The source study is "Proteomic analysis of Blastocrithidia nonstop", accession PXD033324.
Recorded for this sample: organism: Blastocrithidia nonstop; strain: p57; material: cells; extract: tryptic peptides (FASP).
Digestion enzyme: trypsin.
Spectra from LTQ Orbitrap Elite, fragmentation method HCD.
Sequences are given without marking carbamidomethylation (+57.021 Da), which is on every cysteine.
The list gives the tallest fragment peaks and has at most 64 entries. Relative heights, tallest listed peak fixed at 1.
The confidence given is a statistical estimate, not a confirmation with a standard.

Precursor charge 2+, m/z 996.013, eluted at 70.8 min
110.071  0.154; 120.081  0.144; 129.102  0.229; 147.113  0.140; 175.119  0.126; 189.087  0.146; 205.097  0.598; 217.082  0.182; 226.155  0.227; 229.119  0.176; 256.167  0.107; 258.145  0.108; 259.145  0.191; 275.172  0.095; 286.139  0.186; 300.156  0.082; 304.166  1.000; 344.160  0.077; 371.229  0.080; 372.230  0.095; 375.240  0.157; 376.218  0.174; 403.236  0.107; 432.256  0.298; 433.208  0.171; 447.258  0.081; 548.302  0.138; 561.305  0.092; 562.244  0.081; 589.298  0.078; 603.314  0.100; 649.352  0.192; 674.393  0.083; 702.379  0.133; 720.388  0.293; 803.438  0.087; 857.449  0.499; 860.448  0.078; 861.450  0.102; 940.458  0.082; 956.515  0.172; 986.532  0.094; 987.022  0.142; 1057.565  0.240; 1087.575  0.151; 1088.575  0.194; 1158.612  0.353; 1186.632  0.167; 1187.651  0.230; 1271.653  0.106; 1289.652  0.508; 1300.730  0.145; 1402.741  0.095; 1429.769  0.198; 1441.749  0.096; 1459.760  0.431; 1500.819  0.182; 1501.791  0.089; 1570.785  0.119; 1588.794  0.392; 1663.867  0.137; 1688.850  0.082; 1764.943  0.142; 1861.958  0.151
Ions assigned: 147.113 [y1 +K] | 275.172 [y2 +Q] | 376.218 [y3 +T] | 447.258 [y4 +A] | 548.302 [y5 +T] | 649.352 [y6 +T] | 720.388 [y7 +A] | 857.449 [y8 +H] | 956.515 [y9 +V] | 1057.565 [y10 +T] | 1158.612 [y11 +T] | 1289.652 [y12 +M] | 1402.741 [y13 +L] | 1459.760 [y14 +G] | 1588.794 [y15 +E] | 205.097 [b2 +FG] | 304.166 [b3 +V] | 403.236 [b4 +V] | 589.298 [b6 +EG] | 702.379 [b7 +L] | 1271.653 [b12] | 129.102 [y1-H2O] | 258.145 [y2-NH3] | 1441.749 [y14-H2O] | 1570.785 [y15-H2O] | 375.240 [a4] | 561.305 [a6] | 229.119 [VE internal] | 256.167 [GVV internal] | 286.139 [VEG internal] | 300.156 [EGL internal] | 110.071 [imm H] | 120.081 [imm F]
Plausible peptides:
* FGVVEGLMTTVHATTATQK	very strong, 99%
Elemental formula: C87H143N23O28S
Theoretical neutral mass: 1990.0194 Da
Matched intensity: 63%
Bonds covered: 17 of 18
Neutral mass: 1990.011 Da